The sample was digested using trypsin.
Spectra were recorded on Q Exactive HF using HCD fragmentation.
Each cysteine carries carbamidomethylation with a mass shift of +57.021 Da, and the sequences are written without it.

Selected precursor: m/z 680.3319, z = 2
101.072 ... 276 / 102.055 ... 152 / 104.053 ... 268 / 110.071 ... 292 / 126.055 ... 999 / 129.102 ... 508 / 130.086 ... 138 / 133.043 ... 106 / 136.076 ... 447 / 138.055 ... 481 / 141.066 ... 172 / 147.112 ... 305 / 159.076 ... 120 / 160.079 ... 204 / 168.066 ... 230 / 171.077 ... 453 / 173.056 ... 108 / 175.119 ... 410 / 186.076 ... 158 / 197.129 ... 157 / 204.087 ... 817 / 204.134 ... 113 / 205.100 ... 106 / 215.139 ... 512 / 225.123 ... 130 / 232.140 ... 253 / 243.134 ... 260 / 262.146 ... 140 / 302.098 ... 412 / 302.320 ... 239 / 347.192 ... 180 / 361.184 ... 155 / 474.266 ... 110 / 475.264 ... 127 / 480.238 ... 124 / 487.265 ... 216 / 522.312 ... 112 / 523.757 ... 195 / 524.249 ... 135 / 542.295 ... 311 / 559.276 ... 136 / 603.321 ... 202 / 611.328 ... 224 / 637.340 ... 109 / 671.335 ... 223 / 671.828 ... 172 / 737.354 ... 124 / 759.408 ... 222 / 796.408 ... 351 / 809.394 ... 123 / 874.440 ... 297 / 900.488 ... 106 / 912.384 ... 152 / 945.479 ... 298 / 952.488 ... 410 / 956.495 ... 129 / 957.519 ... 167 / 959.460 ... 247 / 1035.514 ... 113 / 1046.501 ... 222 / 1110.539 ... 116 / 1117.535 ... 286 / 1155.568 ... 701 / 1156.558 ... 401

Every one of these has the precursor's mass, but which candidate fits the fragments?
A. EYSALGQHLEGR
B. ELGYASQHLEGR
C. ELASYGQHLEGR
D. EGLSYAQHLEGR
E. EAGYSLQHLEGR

C, namely ELASYGQHLEGR.

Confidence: highly likely, 90%
Fragment assignments: 215.139 -> a2, 136.076 -> Imm-Y, 175.119 -> y1, 796.408 -> y7, 110.071 -> Imm-H, 1117.535 -> y10, 101.072 -> Imm-Q, 243.134 -> b2, 232.140 -> y2, 959.460 -> y8, 611.328 -> y5, 671.335 -> parent-H2O^2+, 1046.501 -> y9, 523.757 -> y9^2+, 671.828 -> parent-NH3^2+, 361.184 -> y3, 102.055 -> a1, 559.276 -> y10^2+, 225.123 -> b2-H2O, 480.238 -> y8^2+, 1110.539 -> b10-H2O, 474.266 -> y4